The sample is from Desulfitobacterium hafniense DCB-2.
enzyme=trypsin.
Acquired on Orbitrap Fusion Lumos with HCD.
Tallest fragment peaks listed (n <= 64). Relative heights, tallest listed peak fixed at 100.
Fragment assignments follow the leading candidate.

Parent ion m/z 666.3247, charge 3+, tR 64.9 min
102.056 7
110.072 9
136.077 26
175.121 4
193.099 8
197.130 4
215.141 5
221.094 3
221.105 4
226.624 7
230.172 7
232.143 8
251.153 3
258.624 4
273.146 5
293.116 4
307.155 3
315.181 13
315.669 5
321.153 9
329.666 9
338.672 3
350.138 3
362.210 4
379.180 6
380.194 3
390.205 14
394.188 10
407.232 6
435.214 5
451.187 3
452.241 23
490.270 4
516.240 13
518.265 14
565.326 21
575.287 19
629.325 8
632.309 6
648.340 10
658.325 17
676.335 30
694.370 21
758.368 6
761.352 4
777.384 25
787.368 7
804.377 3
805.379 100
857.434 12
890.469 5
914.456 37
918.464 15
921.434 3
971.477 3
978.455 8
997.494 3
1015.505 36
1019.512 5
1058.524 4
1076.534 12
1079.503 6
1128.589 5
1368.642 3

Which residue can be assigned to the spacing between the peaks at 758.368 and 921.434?
Taking the difference yields 163.066, in agreement with tyrosine (Y), residue mass 163.063.

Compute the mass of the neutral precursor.
Take the m/z, subtract 1.00728, multiply what remains by 3, and you get 1995.952 Da.

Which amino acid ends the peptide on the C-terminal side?
R = arginine.

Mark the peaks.
175.121 is y1 +R | 232.143 is y2 +G | 379.180 is y3 +M[+15.9949] | 516.240 is y4 +H | 258.624 is y4++ | 629.325 is y5 +I | 758.368 is y6 +E | 921.434 is y7 +Y | 978.455 is y8 +G | 1079.503 is y9 +T | 390.205 is b1 +[+229.1629]-C[+57.0215] | 518.265 is b2 +Q | 575.287 is b3 +G | 676.335 is b4 +T | 805.379 is b5 +E | 918.464 is b6 +I | 1019.512 is b7 +T | 1076.534 is b8 +G | 1368.642 is b10 +YE | 315.181 is y3-CH4SO | 452.241 is y4-CH4SO | 226.624 is y4-CH4SO++ | 565.326 is y5-CH4SO | 694.370 is y6-CH4SO | 857.434 is y7-CH4SO | 914.456 is y8-CH4SO | 1015.505 is y9-CH4SO | 1128.589 is y10-CH4SO | 658.325 is b4-H2O | 787.368 is b5-H2O | 1058.524 is b8-H2O | 362.210 is a1 | 490.270 is a2 | 648.340 is a4 | 777.384 is a5 | 890.469 is a6 | 193.099 is int GY-CO | 197.130 is int IT-H2O | 215.141 is int IT | 221.094 is int GY | 251.153 is int IH | 293.116 is int YE | 350.138 is int GYE | 380.194 is int EIH | 451.187 is int TGYE | 102.056 is E immonium | 110.072 is H immonium | 136.077 is Y immonium | 230.172 is whole tag

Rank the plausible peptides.
[+229.1629]-C[+57.0215]QGTEITGYEIHM[+15.9949]GR
ID confidence: 99%